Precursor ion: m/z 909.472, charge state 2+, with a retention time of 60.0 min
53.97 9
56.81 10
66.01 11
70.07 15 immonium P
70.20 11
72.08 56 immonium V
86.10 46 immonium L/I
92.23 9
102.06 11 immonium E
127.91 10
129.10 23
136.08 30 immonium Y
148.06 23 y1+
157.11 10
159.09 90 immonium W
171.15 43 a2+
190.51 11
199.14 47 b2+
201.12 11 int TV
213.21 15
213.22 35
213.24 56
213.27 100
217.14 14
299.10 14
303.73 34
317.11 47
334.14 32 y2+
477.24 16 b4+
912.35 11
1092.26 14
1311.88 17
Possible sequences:
- VVYDITAKPPATVEWE [90%]
Modifications: none
Molecular formula: C85H128N18O26
Explained intensity: 48%
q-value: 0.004
Protein: GMP synthase [glutamine-hydrolyzing] (guaA, A0ABN9YSB5)
Location: 498-513
Species: Fructobacillus tropaeoli
Observed mass: 1816.929 Da
Order not shown by the fragments: Y3-D4, I5-E14

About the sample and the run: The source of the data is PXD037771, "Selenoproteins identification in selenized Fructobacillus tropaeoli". In terms of species, the sample is from Fructobacillus tropaeoli. Recorded for this sample: strain: CRL 2034; material: cell-free extract; medium: MRSf; time: 24 h growth; extract: size-exclusion chromatography selenium peak fraction, trypsin digest. Protein cleavage by trypsin. MS2 spectra: HCD, acquired on Q Exactive HF.